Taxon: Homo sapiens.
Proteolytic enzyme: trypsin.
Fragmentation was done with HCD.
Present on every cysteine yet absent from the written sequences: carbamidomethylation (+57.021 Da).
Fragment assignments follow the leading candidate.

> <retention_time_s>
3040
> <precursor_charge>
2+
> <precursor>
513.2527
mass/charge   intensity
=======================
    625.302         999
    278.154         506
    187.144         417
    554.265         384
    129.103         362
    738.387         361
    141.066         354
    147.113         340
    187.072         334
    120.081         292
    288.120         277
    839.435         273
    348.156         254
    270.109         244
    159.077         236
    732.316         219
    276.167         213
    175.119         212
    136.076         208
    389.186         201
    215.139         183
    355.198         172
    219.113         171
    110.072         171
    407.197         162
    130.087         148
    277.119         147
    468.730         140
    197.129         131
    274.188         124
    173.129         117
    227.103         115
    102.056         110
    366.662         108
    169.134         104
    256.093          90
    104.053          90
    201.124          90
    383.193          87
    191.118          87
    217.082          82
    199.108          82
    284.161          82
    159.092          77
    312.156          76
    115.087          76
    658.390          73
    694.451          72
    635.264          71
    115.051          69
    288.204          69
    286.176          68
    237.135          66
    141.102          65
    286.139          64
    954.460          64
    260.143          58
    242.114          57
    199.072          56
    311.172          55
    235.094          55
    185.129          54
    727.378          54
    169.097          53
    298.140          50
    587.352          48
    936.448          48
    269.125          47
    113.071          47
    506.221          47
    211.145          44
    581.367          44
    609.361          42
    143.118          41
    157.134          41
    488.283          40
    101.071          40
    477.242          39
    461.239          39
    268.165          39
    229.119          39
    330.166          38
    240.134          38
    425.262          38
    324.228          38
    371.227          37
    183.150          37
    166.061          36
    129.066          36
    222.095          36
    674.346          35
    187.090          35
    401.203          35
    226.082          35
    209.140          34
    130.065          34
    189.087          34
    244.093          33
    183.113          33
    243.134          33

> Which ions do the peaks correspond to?
147.113 -> y(1) +K; 278.154 -> y(2) +M; 407.197 -> y(3) +E; 554.265 -> y(4) +F; 625.302 -> y(5) +A; 738.387 -> y(6) +L; 839.435 -> y(7) +T; 954.460 -> y(8) +D; 187.072 -> b(2) +AD; 288.120 -> b(3) +T; 401.203 -> b(4) +L; 129.103 -> y(1)-H2O; 130.087 -> y(1)-NH3; 260.143 -> y(2)-H2O; 389.186 -> y(3)-H2O; 269.125 -> y(4)-NH3^2+; 936.448 -> y(8)-H2O; 468.730 -> y(8)-H2O^2+; 270.109 -> b(3)-H2O; 383.193 -> b(4)-H2O; 159.077 -> a(2); 157.134 -> internal-LA-CO; 185.129 -> internal-LA; 187.144 -> internal-TL-CO; 189.087 -> internal-DT-CO; 191.118 -> internal-AF-CO; 197.129 -> internal-TL-H2O; 199.072 -> internal-DT-H2O; 215.139 -> internal-TL; 217.082 -> internal-DT; 219.113 -> internal-AF; 268.165 -> internal-TLA-H2O; 277.119 -> internal-FE; 286.176 -> internal-TLA; 312.156 -> internal-DTL-H2O; 330.166 -> internal-DTL; 348.156 -> internal-AFE; 461.239 -> internal-LAFE; 102.056 -> Imm-E; 104.053 -> Imm-M; 120.081 -> Imm-F

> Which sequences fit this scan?
ADTLAFEMK
Conf.: very high

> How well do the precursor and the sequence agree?
Error in ppm: +0.9 (calculated m/z 513.2522).